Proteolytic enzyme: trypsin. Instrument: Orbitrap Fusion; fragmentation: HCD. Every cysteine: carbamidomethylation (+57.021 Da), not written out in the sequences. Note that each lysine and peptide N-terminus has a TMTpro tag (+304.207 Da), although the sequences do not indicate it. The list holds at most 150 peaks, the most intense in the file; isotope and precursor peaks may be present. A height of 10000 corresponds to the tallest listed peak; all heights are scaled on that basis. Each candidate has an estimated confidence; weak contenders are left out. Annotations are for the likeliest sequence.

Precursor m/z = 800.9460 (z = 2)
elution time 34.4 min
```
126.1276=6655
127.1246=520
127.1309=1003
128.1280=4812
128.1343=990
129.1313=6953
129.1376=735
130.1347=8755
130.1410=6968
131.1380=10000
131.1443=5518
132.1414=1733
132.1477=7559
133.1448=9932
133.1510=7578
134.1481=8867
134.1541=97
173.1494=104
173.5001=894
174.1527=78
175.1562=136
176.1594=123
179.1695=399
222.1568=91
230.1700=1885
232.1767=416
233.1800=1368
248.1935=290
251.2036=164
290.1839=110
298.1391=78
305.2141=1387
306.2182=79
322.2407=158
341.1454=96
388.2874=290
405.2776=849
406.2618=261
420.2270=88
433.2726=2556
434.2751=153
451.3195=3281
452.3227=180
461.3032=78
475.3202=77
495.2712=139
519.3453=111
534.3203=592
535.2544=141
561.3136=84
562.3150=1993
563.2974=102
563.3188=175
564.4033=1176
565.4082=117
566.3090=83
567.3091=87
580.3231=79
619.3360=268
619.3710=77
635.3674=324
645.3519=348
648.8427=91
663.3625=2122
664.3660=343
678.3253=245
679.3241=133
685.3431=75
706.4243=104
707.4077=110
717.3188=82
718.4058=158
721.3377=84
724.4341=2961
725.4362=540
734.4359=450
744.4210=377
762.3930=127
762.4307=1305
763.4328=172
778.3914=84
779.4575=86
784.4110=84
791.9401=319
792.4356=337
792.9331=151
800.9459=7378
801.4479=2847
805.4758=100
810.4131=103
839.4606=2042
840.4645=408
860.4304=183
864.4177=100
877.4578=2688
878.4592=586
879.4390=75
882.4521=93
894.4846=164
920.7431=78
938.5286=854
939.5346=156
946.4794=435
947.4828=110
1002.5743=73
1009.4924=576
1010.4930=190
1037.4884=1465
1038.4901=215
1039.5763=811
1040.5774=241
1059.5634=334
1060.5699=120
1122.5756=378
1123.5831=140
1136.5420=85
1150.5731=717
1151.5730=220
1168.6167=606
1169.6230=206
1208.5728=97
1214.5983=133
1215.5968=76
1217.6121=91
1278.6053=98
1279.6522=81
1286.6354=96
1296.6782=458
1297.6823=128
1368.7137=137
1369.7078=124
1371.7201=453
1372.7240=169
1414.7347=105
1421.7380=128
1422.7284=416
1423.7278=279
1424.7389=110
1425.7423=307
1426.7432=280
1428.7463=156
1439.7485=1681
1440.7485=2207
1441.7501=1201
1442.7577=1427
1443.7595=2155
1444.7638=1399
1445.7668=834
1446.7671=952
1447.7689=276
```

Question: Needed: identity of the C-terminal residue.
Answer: The residue is lysine (K).

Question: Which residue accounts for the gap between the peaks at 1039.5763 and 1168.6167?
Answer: Gap: 129.0404 | Match: glutamate (E) | Residue mass: 129.0426

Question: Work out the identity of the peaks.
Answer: 126.13 is reporter ion, 127.12 is reporter ion, 127.13 is reporter ion, 128.13 is reporter ion, 128.13 is reporter ion, 129.13 is reporter ion, 129.14 is reporter ion, 130.13 is reporter ion, 130.14 is reporter ion, 131.14 is reporter ion, 131.14 is reporter ion, 132.14 is reporter ion, 132.15 is reporter ion, 133.14 is reporter ion, 133.15 is reporter ion, 134.15 is reporter ion, 134.15 is reporter ion, 305.21 is tag ion, 306.22 is tag ion+i, 405.28 is a(1), 433.27 is b(1), 434.28 is b(1)+i, 451.32 is y(1), 452.32 is y(1)+i, 534.32 is a(2), 562.32 is b(2), 563.32 is b(2)+i, 564.40 is y(2), 565.41 is y(2)+i, 635.37 is a(3), 645.35 is b(3)-H2O, 663.36 is b(3), 664.37 is b(3)+i, 706.42 is y(3)-H2O, 707.41 is y(3)-NH3, 724.43 is y(3), 725.44 is y(3)+i, 734.44 is a(4), 744.42 is b(4)-H2O, 762.43 is b(4), 763.43 is b(4)+i, 791.94 is parent-H2O^2, 792.44 is parent-H2O^2+i, 792.93 is parent-H2O^2+2i, 800.95 is parent^2, 801.45 is parent^2+i, 839.46 is y(4), 840.46 is y(4)+i, 860.43 is b(5)-NH3, 877.46 is b(5), 878.46 is b(5)+i, 938.53 is y(5), 939.53 is y(5)+i, 1009.49 is a(6), 1010.49 is a(6)+i, 1037.49 is b(6), 1038.49 is b(6)+i, 1039.58 is y(6), 1040.58 is y(6)+i, 1122.58 is a(7), 1123.58 is a(7)+i, 1150.57 is b(7), 1151.57 is b(7)+i, 1168.62 is y(7), 1169.62 is y(7)+i

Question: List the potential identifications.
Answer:
- QETVDCLK, near certain

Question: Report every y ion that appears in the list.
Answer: y1, y2, y3, y4, y5, y6 and y7.

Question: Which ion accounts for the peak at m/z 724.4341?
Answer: The ion observed at m/z 724.4341 is y(3). It represents the last 3 residues (CLK), charge 1+.

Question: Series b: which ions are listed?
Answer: b1, b2, b3, b4, b5, b6 and b7.

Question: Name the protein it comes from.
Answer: Calcium/calmodulin-dependent protein kinase type II subunit alpha (Camk2a, P11275), residues 284 to 291; the same sequence is also encoded elsewhere (other genes: 1).